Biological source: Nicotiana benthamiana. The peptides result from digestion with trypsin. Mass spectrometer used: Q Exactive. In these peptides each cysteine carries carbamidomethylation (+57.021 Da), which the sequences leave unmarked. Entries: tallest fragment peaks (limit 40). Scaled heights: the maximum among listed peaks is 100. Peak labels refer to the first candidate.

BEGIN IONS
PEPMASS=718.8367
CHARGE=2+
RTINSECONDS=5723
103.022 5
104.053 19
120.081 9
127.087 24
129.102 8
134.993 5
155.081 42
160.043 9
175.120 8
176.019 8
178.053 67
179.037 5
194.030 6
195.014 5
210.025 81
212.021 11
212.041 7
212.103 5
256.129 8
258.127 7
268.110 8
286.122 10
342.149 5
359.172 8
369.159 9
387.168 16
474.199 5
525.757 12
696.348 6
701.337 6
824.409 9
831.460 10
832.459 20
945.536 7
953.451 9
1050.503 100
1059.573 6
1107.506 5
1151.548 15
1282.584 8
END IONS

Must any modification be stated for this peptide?
Negative.

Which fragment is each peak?
104.05 = immonium M; 127.09 = a2; 155.08 = b2; 175.12 = y1; 258.13 = a3; 268.11 = b3-18; 286.12 = b3; 359.17 = a4; 369.16 = b4-18; 387.17 = b4; 525.76 = y8^2; 696.35 = y5; 824.41 = y6; 953.45 = y7; 1050.50 = y8; 1151.55 = y9; 1282.58 = y10

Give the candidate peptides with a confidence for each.
GPMTPEQYNLMR
Certainty: 99%
Could also be: none

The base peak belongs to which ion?
It is y8 at m/z 1050.503: the last 8 residues (PEQYNLMR), charge 1+.

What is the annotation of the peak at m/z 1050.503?
m/z 1050.503 = y8; the last 8 residues (PEQYNLMR), charge 1+.

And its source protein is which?
Splicing factor 3B subunit 1 (LOC104224074, A0A1U7WH24, Nicotiana sylvestris), residues 328 to 339 (not unique: other genes encoding it, 1).